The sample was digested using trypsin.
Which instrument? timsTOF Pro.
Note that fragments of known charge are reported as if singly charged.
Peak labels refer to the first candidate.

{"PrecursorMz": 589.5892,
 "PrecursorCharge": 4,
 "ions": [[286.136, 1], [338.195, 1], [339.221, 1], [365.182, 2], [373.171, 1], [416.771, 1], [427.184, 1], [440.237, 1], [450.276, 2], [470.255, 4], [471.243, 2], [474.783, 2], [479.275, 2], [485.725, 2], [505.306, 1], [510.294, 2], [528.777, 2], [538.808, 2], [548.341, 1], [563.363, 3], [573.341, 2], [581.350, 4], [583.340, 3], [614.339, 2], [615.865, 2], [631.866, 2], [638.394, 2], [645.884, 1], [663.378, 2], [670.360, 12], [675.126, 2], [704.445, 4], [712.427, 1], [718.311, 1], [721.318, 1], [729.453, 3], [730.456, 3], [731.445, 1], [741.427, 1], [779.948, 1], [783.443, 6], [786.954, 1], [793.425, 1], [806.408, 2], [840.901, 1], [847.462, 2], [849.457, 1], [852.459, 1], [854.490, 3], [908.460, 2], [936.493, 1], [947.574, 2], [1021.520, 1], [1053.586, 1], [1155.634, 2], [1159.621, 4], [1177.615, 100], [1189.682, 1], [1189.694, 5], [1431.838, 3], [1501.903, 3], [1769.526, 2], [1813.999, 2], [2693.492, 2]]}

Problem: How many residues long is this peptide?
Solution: 22 residues.

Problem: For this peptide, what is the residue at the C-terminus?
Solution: The residue is arginine (R).

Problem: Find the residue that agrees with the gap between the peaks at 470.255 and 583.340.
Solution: Spacing 113.085 -> leucine or isoleucine (L/I), residue mass 113.084.

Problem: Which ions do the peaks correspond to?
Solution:
y4: 470.26
y5 +L: 583.34
y6 +S: 670.36
y7 +L: 783.44
y8 +A: 854.49
y10 +QA: 1053.59
b7: 704.45
b8++ +K: 416.77
b9 +D: 947.57
b10++ +E: 538.81
b11 +L: 1189.69
b14 +LQA: 1501.90
b15++ +A: 786.95
y12-NH3++: 631.87
b6-H2O: 573.34
KDE internal: 373.17
DELL internal: 471.24

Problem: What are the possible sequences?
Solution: GIGHLLLKDELLQAALSLSHAR (high, 99%)

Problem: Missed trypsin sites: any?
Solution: 1 skipped, after K8.

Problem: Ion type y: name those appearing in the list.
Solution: y4, y5, y6, y7, y8 and y10.

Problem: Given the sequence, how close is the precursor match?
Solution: The calculated m/z comes out at 589.5931, for an error of -6.7 ppm.